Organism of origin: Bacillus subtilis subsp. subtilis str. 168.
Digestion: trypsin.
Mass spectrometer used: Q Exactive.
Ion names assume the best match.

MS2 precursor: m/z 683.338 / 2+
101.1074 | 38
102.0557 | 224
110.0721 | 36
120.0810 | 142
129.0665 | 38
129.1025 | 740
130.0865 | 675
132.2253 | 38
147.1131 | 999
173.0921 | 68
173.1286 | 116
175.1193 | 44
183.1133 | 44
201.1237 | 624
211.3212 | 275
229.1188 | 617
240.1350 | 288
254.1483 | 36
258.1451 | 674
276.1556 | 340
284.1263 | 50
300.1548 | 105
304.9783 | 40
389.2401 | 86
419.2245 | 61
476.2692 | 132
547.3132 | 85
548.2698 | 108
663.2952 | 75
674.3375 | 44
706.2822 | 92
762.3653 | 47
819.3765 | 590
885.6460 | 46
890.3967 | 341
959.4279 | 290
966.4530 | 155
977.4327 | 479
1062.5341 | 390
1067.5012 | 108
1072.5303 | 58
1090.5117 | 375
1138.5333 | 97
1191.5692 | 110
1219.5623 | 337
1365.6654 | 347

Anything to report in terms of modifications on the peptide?
No modifications to list.

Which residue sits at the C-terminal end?
Lysine, symbol K.

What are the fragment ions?
y1 = 147.1131 | y2 = 276.1556 | y3 = 389.2401 | y4 = 476.2692 | y5 = 547.3132 | b6 = 706.2822 | b7 = 819.3765 | b8 = 890.3967 | b9 = 977.4327 | b10 = 1090.5117 | b11 = 1219.5623 | y1-H2O = 129.1025 | y1-NH3 = 130.0865 | y2-H2O = 258.1451 | b9-H2O = 959.4279 | a11 = 1191.5692 | p-H2O++ = 674.3375 | p = 1365.6654 | int(SL-CO) = 173.1286 | int(SL-H2O) = 183.1133 | int(SL) = 201.1237 | imm(K) = 101.1074 | imm(E) = 102.0557

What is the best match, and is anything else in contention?
1) STDRDMIASLEK [99%]